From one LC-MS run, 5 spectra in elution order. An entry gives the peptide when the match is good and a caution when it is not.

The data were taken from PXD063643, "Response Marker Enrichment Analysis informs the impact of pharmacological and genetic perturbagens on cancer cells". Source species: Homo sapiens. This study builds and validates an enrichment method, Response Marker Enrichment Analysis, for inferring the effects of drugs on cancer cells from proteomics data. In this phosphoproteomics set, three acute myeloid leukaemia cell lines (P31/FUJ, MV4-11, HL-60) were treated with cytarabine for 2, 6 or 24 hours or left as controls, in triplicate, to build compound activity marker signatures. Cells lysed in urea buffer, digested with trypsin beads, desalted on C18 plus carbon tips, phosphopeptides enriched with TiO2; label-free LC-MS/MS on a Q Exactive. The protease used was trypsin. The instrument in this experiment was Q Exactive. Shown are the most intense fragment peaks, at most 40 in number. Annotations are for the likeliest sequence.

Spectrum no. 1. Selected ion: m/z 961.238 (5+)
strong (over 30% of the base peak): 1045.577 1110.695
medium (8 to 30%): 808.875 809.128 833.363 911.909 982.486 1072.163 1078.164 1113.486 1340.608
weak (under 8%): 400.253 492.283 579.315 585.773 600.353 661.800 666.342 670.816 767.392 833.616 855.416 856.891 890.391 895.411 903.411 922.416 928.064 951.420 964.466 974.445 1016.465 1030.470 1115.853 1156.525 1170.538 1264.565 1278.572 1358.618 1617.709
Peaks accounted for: none made
Assignment: not identified

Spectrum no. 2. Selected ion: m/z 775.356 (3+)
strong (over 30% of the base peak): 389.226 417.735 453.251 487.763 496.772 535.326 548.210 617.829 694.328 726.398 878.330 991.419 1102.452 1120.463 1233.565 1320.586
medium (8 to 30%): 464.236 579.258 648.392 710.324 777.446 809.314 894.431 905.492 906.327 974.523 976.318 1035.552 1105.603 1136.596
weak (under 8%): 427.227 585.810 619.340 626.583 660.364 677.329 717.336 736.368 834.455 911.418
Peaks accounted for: 464.236: y4+; 579.258: y5+ +D; 809.314: y7+ +DD; 976.318: y8+ +S(ph); 648.392: b5+; 777.446: b6+ +E; 389.226: b6++; 834.455: b7+ +G; 417.735: b7++; 905.492: b8+ +A; 453.251: b8++; 496.772: b9++ +S; 1105.603: b10+ +L; 617.829: b11++ +E; 878.330: y8-H3PO4+; 991.419: y9-H3PO4+; 1120.463: y10-H3PO4+; 1233.565: y11-H3PO4+; 1320.586: y12-H3PO4+; 974.523: b9-H2O+; 487.763: b9-H2O++
Assignment: RQLHLEGASLELS(ph)DDDTESK with an M+1 precursor
Certainty: 90%
Modified residues: phosphorylation on S13
Chemical formula: C92H152N27O41P
Calculated monoisotopic mass: 2322.0377 Da
Backbone bonds with an ion: 11 of 19
Residues whose order the peaks leave open: R1-L5, T17-K20

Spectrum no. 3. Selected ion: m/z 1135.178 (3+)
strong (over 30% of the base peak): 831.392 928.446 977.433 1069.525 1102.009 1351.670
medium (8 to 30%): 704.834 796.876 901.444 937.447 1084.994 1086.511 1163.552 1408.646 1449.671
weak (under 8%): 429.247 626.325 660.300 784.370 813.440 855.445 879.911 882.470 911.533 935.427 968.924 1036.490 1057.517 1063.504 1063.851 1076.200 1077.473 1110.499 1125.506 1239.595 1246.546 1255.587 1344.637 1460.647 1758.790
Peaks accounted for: none made
Assignment: none found

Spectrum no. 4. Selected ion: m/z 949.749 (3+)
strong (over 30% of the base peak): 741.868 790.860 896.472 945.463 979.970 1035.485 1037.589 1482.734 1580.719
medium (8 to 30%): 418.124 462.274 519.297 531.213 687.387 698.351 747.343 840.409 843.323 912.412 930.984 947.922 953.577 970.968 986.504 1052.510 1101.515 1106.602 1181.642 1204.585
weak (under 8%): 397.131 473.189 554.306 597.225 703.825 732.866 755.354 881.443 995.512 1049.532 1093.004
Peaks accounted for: none made
Assignment: no peptide assigned

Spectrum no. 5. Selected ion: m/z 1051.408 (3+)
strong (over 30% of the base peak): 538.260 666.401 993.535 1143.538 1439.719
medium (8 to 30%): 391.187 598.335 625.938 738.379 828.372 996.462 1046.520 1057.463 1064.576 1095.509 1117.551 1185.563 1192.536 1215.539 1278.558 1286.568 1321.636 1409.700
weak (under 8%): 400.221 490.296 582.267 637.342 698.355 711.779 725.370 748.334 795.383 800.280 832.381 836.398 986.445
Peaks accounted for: none made
Assignment: no peptide assigned